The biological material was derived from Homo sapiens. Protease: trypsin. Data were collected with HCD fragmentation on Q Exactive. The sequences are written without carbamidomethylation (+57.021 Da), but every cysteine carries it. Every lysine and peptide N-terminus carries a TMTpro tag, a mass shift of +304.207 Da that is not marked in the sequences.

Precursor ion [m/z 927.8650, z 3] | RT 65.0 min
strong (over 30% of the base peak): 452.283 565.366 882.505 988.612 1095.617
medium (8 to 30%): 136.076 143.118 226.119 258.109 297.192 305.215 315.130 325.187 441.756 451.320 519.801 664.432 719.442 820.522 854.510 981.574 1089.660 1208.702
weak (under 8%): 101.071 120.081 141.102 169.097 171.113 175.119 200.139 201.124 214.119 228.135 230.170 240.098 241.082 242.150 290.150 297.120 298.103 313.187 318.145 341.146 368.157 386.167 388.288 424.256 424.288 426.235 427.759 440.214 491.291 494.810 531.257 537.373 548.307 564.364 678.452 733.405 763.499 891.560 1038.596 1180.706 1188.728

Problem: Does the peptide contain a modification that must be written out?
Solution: No modification to report.

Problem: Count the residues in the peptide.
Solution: Peptide length = 22 residues.

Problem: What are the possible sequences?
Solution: FLPGYVGGIQEGAVTPAGVVNK [almost certain]

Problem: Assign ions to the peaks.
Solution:
- 101.071: Imm-Q
- 120.081: Imm-F
- 136.076: Imm-Y
- 141.102: internal-PA-CO
- 143.118: internal-GI-CO
- 169.097: internal-PA
- 171.113: internal-GI
- 201.124: internal-VT
- 214.119: internal-VN
- 226.119: internal-PAG
- 228.135: internal-GGI
- 240.098: internal-QE-H2O
- 242.150: internal-IQ
- 258.109: internal-QE
- 297.120: internal-QEG-H2O
- 305.215: cleaved tag
- 313.187: internal-VVN
- 315.130: internal-QEG
- 318.145: internal-PGY
- 325.187: internal-PAGV
- 386.167: internal-QEGA
- 424.256: internal-PAGVV
- 424.288: a1
- 451.320: y1
- 452.283: b1
- 494.810: y7^2
- 531.257: internal-PGYVGG
- 537.373: a2
- 565.366: b2
- 664.432: y3
- 719.442: b4
- 763.499: y4
- 820.522: y5
- 854.510: a5
- 882.505: b5
- 891.560: y6
- 981.574: b6
- 988.612: y7
- 1038.596: b7
- 1089.660: y8
- 1095.617: b8
- 1180.706: a9
- 1188.728: y9
- 1208.702: b9

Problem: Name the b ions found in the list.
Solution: b1, b2, b4, b5, b6, b7, b8 and b9.

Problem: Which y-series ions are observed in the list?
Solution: y1, y3, y4, y5, y6, y7, y8 and y9.

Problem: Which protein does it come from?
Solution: 7-dehydrocholesterol reductase (DHCR7, Q9UBM7), residues 121 to 142.

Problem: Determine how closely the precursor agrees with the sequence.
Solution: Theoretical m/z 927.8647; mass error +0.4 ppm.